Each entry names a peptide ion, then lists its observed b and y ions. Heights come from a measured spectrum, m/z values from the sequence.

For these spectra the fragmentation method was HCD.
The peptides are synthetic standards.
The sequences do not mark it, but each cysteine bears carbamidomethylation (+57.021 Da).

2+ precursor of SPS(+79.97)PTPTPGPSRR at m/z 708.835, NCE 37
BEGIN PEAKS
mz 1065.58 | rel_int 31 | ann y10
mz 968.53 | rel_int 10 | ann y9
mz 867.48 | rel_int 42 | ann y8
mz 770.43 | rel_int 5 | ann y7
mz 669.38 | rel_int 48 | ann y6
mz 533.29 | rel_int 100 | ann y10++
mz 484.77 | rel_int 9 | ann y9++
mz 434.24 | rel_int 46 | ann y8++
mz 335.19 | rel_int 13 | ann y6++
mz 185.09 | rel_int 16 | ann b2
mz 175.12 | rel_int 40 | ann y1
END PEAKS

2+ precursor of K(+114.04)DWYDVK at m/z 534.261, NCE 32
BEGIN PEAKS
mz 921.41 | rel_int 15 | ann b6
mz 825.38 | rel_int 44 | ann y6
mz 822.34 | rel_int 21 | ann b5
mz 710.35 | rel_int 50 | ann y5
mz 544.25 | rel_int 9 | ann b3
mz 524.27 | rel_int 18 | ann y4
mz 361.21 | rel_int 18 | ann y3
mz 358.17 | rel_int 18 | ann b2
mz 246.18 | rel_int 100 | ann y2
mz 147.11 | rel_int 98 | ann y1
END PEAKS

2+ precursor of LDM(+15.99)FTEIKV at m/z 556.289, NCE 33
BEGIN PEAKS
mz 998.49 | rel_int 57 | ann y8
mz 883.46 | rel_int 36 | ann y7
mz 753.31 | rel_int 22 | ann b6
mz 736.42 | rel_int 49 | ann y6
mz 624.27 | rel_int 5 | ann b5
mz 589.36 | rel_int 37 | ann y5
mz 523.22 | rel_int 4 | ann b4
mz 488.31 | rel_int 17 | ann y4
mz 442.23 | rel_int 6 | ann y7++
mz 359.27 | rel_int 33 | ann y3
mz 246.18 | rel_int 100 | ann y2
mz 229.12 | rel_int 47 | ann b2
mz 118.09 | rel_int 12 | ann y1
END PEAKS

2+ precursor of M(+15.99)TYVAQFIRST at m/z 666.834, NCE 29
BEGIN PEAKS
mz 1185.63 | rel_int 9 | ann y10
mz 1084.58 | rel_int 45 | ann y9
mz 921.52 | rel_int 58 | ann y8
mz 857.39 | rel_int 2 | ann b7
mz 822.45 | rel_int 100 | ann y7
mz 751.41 | rel_int 34 | ann y6
mz 710.32 | rel_int 2 | ann b6
mz 623.35 | rel_int 29 | ann y5
mz 607.31 | rel_int 1 | ann b10++
mz 582.26 | rel_int 4 | ann b5
mz 563.79 | rel_int 2 | ann b9++
mz 542.79 | rel_int 2 | ann y9++
mz 511.22 | rel_int 12 | ann b4
mz 476.28 | rel_int 15 | ann y4
mz 412.15 | rel_int 37 | ann b3
mz 363.20 | rel_int 23 | ann y3
mz 249.09 | rel_int 69 | ann b2
mz 207.10 | rel_int 1 | ann y2
END PEAKS

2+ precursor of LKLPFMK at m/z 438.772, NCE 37
BEGIN PEAKS
mz 763.45 | rel_int 8 | ann y6
mz 635.36 | rel_int 38 | ann y5
mz 522.27 | rel_int 100 | ann y4
mz 425.22 | rel_int 25 | ann y3
mz 382.23 | rel_int 1 | ann y6++
mz 355.27 | rel_int 16 | ann b3
mz 278.15 | rel_int 61 | ann y2
mz 261.64 | rel_int 1 | ann y4++
mz 242.19 | rel_int 24 | ann b2
mz 147.11 | rel_int 39 | ann y1
END PEAKS

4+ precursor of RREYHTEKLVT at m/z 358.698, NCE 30
BEGIN PEAKS
mz 607.33 | rel_int 8 | ann b9++
mz 605.32 | rel_int 4 | ann b4
mz 560.29 | rel_int 3 | ann y9++
mz 550.78 | rel_int 100 | ann b8++
mz 486.74 | rel_int 49 | ann b7++
mz 460.31 | rel_int 2 | ann y4
mz 438.24 | rel_int 4 | ann b10+++
mz 422.21 | rel_int 4 | ann b6++
mz 405.22 | rel_int 38 | ann b9+++
mz 371.69 | rel_int 31 | ann b5++
mz 367.52 | rel_int 5 | ann b8+++
mz 324.83 | rel_int 2 | ann b7+++
mz 313.21 | rel_int 3 | ann b2
mz 303.16 | rel_int 8 | ann b4++
mz 281.81 | rel_int 3 | ann b6+++
mz 248.13 | rel_int 14 | ann b5+++
mz 221.63 | rel_int 15 | ann b3++
mz 219.13 | rel_int 3 | ann y2
mz 157.11 | rel_int 3 | ann b2++
mz 120.07 | rel_int 62 | ann y1
mz 110.07 | rel_int 15 | ann H immonium
END PEAKS

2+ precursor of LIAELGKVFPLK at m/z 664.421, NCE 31
BEGIN PEAKS
mz 1214.75 | rel_int 2 | ann y11
mz 1181.73 | rel_int 8 | ann b11
mz 1101.67 | rel_int 100 | ann y10
mz 1068.65 | rel_int 2 | ann b10
mz 1030.63 | rel_int 27 | ann y9
mz 971.59 | rel_int 16 | ann b9
mz 901.59 | rel_int 36 | ann y8
mz 824.52 | rel_int 11 | ann b8
mz 788.50 | rel_int 54 | ann y7
mz 731.48 | rel_int 8 | ann y6
mz 725.46 | rel_int 3 | ann b7
mz 607.88 | rel_int 24 | ann y11++
mz 603.39 | rel_int 13 | ann y5
mz 597.36 | rel_int 3 | ann b6
mz 551.34 | rel_int 75 | ann y10++
mz 540.34 | rel_int 5 | ann b5
mz 515.82 | rel_int 10 | ann y9++
mz 504.32 | rel_int 24 | ann y4
mz 486.30 | rel_int 2 | ann b9++
mz 451.30 | rel_int 10 | ann y8++
mz 427.26 | rel_int 29 | ann b4
mz 357.25 | rel_int 43 | ann y3
mz 298.21 | rel_int 21 | ann b3
mz 260.20 | rel_int 6 | ann y2
mz 227.18 | rel_int 65 | ann b2
mz 147.11 | rel_int 33 | ann y1
END PEAKS

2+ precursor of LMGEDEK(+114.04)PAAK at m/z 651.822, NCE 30
BEGIN PEAKS
mz 1189.55 | rel_int 11 | ann y10
mz 1058.51 | rel_int 100 | ann y9
mz 1001.49 | rel_int 12 | ann y8
mz 917.40 | rel_int 6 | ann b7
mz 872.45 | rel_int 37 | ann y7
mz 757.42 | rel_int 12 | ann y6
mz 628.38 | rel_int 16 | ann y5
mz 595.28 | rel_int 27 | ann y10++
mz 529.76 | rel_int 19 | ann y9++
mz 386.24 | rel_int 49 | ann y4
mz 302.15 | rel_int 8 | ann b3
mz 245.13 | rel_int 21 | ann b2
mz 218.15 | rel_int 3 | ann y2
mz 147.11 | rel_int 16 | ann y1
END PEAKS

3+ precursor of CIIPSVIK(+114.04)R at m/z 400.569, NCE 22
BEGIN PEAKS
mz 813.49 | rel_int 3 | ann y6
mz 783.44 | rel_int 1 | ann b7
mz 716.44 | rel_int 7 | ann y5
mz 670.36 | rel_int 17 | ann b6
mz 629.41 | rel_int 12 | ann y4
mz 571.29 | rel_int 33 | ann b5
mz 530.34 | rel_int 100 | ann y3
mz 484.26 | rel_int 5 | ann b4
mz 463.79 | rel_int 19 | ann y7++
mz 417.26 | rel_int 66 | ann y2
mz 407.25 | rel_int 35 | ann y6++
mz 387.21 | rel_int 47 | ann b3
mz 315.21 | rel_int 7 | ann y4++
mz 274.12 | rel_int 28 | ann b2
mz 265.67 | rel_int 30 | ann y3++
mz 209.13 | rel_int 1 | ann y2++
mz 175.12 | rel_int 8 | ann y1
END PEAKS